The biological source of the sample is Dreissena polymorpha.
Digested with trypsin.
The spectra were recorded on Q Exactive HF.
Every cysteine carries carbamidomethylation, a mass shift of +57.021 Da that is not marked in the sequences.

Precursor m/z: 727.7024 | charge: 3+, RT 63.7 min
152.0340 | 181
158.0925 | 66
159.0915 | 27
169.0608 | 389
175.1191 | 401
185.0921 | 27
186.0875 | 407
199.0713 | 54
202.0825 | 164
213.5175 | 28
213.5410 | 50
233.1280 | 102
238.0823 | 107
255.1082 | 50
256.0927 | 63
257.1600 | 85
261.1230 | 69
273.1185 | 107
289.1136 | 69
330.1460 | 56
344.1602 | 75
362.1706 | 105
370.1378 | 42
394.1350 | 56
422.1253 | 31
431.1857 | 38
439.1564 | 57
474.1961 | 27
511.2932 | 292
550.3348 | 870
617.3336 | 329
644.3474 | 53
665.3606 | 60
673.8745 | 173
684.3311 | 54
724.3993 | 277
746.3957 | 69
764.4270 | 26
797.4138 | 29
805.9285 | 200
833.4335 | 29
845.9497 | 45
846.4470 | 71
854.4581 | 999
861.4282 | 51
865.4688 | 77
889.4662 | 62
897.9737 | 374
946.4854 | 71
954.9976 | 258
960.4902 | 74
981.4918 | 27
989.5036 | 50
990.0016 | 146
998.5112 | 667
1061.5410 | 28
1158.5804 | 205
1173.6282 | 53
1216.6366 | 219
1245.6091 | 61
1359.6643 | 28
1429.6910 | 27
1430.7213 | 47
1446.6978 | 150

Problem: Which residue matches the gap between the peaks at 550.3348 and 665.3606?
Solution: For a gap of 115.0258, the match is aspartate (D), with residue mass 115.0269.

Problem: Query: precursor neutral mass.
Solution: 2180.085 Da, i.e. (m/z − 1.00728) × 3.

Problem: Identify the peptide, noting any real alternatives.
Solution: GQSNSPYTLPDRTVDYIVR (very strong)

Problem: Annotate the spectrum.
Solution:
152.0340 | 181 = unassigned
158.0925 | 66 = a2
159.0915 | 27 = unassigned
169.0608 | 389 = b2-NH3
175.1191 | 401 = y1
185.0921 | 27 = SP internal
186.0875 | 407 = b2
199.0713 | 54 = unassigned
202.0825 | 164 = SN internal
213.5175 | 28 = unassigned
213.5410 | 50 = unassigned
233.1280 | 102 = PY-CO internal
238.0823 | 107 = unassigned
255.1082 | 50 = b3-H2O
256.0927 | 63 = b3-NH3
257.1600 | 85 = y2-NH3
261.1230 | 69 = PY internal
273.1185 | 107 = b3
289.1136 | 69 = SNS internal
330.1460 | 56 = unassigned
344.1602 | 75 = PYT-H2O internal
362.1706 | 105 = PYT internal
370.1378 | 42 = b4-NH3
394.1350 | 56 = unassigned
422.1253 | 31 = unassigned
431.1857 | 38 = unassigned
439.1564 | 57 = unassigned
474.1961 | 27 = b5
511.2932 | 292 = y8²⁺
550.3348 | 870 = y4
617.3336 | 329 = y10²⁺
644.3474 | 53 = unassigned
665.3606 | 60 = y5
673.8745 | 173 = y11²⁺
684.3311 | 54 = PDRTVD internal
724.3993 | 277 = y12²⁺
746.3957 | 69 = unassigned
764.4270 | 26 = y6
797.4138 | 29 = y13-NH3²⁺
805.9285 | 200 = y13²⁺
833.4335 | 29 = unassigned
845.9497 | 45 = y14-NH3²⁺
846.4470 | 71 = y14-NH3²⁺ M+1
854.4581 | 999 = y14²⁺
861.4282 | 51 = unassigned
865.4688 | 77 = unassigned
889.4662 | 62 = y15-NH3²⁺
897.9737 | 374 = y15²⁺
946.4854 | 71 = y16-NH3²⁺
954.9976 | 258 = y16²⁺
960.4902 | 74 = unassigned
981.4918 | 27 = unassigned
989.5036 | 50 = y17-H2O²⁺
990.0016 | 146 = y17-NH3²⁺
998.5112 | 667 = y17²⁺
1061.5410 | 28 = unassigned
1158.5804 | 205 = unassigned
1173.6282 | 53 = unassigned
1216.6366 | 219 = y10-NH3
1245.6091 | 61 = unassigned
1359.6643 | 28 = unassigned
1429.6910 | 27 = unassigned
1430.7213 | 47 = unassigned
1446.6978 | 150 = unassigned

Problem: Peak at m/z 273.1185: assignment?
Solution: The peak at m/z 273.1185 comes from b3, that is, the first 3 residues (GQS), charge 1+.

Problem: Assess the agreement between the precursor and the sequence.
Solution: m/z calculated: 727.7027. Resulting error: -0.4 ppm.